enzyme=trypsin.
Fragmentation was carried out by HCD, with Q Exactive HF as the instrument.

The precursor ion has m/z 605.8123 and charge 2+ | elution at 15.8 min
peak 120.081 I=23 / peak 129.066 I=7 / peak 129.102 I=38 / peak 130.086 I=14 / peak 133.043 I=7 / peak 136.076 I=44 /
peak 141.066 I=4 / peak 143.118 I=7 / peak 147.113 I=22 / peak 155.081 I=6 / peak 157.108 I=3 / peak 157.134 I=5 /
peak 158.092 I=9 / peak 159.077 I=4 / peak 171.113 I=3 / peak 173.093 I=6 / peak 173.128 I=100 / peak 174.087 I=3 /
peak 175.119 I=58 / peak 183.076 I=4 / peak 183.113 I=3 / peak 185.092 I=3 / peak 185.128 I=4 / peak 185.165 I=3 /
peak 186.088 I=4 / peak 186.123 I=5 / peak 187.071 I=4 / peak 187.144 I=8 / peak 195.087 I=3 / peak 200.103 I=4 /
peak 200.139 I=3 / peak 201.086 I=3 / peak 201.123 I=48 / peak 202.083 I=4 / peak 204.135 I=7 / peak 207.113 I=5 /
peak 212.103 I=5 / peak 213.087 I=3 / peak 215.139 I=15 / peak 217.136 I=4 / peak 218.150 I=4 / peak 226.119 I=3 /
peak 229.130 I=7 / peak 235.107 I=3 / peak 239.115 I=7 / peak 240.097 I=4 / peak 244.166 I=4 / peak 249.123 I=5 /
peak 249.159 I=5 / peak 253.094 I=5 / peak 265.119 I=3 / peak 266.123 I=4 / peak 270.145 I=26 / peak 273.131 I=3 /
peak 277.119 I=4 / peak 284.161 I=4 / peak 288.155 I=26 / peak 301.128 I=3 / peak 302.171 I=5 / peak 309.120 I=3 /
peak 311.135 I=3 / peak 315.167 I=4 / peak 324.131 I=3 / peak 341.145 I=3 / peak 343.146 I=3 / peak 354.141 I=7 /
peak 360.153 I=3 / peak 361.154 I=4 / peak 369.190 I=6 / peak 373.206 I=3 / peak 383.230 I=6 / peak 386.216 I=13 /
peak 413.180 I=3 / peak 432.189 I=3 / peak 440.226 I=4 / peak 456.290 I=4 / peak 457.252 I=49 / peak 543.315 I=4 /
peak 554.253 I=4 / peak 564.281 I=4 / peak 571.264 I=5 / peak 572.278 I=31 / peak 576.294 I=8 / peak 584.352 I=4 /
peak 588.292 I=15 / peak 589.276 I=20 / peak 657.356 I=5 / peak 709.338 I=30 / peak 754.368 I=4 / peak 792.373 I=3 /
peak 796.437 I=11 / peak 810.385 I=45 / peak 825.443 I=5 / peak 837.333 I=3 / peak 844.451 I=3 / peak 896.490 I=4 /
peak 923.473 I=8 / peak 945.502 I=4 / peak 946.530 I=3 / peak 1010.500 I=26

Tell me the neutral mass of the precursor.
Multiplying (m/z − 1.00728) by 2 gives a neutral mass of 1209.610 Da.

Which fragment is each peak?
y1-H2O (157.108), y1-NH3 (158.092), int DA-CO (159.077), a2 (173.128), y1 (175.119), b2-H2O (183.113), int DA (187.071), int IT-CO (187.144), b2 (201.123), int PN (212.103), int IT (215.139), int TH (239.115), int HD (253.094), b3-H2O (270.145), int SIT-H2O (284.161), b3 (288.155), int SIT (302.171), int HDA (324.131), int THD (354.141), y3-NH3 (369.190), b4-H2O (383.230), y3 (386.216), y4-NH3 (440.226), y4 (457.252), y5 (572.278), y6 (709.338), b7 (754.368), y7-H2O (792.373), y7 (810.385), y8 (923.473), y9 (1010.500)

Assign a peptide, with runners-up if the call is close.
SLSITHDAPNR, probability 99%

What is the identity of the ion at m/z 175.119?
m/z 175.119 is y1: the last residue (R), charge 1+.